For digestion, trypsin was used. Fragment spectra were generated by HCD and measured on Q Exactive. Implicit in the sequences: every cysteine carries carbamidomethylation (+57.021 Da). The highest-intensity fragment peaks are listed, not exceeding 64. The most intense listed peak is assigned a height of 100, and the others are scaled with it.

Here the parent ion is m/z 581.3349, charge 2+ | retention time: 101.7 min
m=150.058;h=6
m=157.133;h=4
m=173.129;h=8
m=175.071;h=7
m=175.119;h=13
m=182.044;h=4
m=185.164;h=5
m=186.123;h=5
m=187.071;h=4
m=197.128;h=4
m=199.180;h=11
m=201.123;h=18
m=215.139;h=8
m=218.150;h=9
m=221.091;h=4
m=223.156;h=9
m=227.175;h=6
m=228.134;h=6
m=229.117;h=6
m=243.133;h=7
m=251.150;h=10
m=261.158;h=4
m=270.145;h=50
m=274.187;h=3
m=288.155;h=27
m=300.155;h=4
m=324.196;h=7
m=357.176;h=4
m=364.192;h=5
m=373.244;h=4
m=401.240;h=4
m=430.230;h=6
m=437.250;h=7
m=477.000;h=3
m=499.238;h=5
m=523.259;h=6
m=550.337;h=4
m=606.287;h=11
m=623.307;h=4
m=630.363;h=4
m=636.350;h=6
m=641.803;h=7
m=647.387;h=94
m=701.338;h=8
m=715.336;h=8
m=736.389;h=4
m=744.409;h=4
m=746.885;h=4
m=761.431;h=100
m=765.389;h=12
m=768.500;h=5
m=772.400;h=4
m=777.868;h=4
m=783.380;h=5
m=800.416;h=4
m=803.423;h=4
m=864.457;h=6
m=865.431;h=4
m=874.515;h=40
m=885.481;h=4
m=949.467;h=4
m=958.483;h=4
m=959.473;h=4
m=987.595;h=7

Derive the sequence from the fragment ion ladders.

Precursor m/z 581.3349 at 2+ works out to 1160.655 Da neutral mass.

y series | from C-terminus | start H2O + H+ (19.018):
y1 175.119: +156.101 = R
y2 274.187: +99.068 = V
y3 437.250: +163.063 = Y
y4 550.337: +113.087 = L/I
y5 647.387: +97.050 = P
y6 761.431: +114.044 = N
y7 874.515: +113.084 = L/I
y8 987.595: +113.080 = L/I
What is left from the last y ion to MH+: 174.07 = maybe S + S

b series | from N-terminus | start H+ (1.007):
b2 175.071: +174.064 = maybe S + S
b3 288.155: +113.084 = L/I
b4 401.240: +113.085 = L/I

That gives {174.064}LLNPLYVR; these steps do not settle the rest. Any L could be I.

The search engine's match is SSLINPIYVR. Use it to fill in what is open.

174.064: SS, 174.064 by calculation
The peptide's calculated mass is 1160.655 Da.

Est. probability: 0.99
Annotated peaks: [(175.119, "y1 +R"), (274.187, "y2 +V"), (437.250, "y3 +Y"), (550.337, "y4 +I"), (647.387, "y5 +P"), (324.196, "y5++"), (761.431, "y6 +N"), (874.515, "y7 +I"), (987.595, "y8 +L"), (175.071, "b2 +SS"), (288.155, "b3 +L"), (401.240, "b4 +I"), (630.363, "y5-NH3"), (744.409, "y6-NH3"), (270.145, "b3-H2O"), (373.244, "a4"), (173.129, "int. SL-CO"), (199.180, "int. LI-CO"), (201.123, "int. SL"), (227.175, "int. LI"), (228.134, "int. IN")]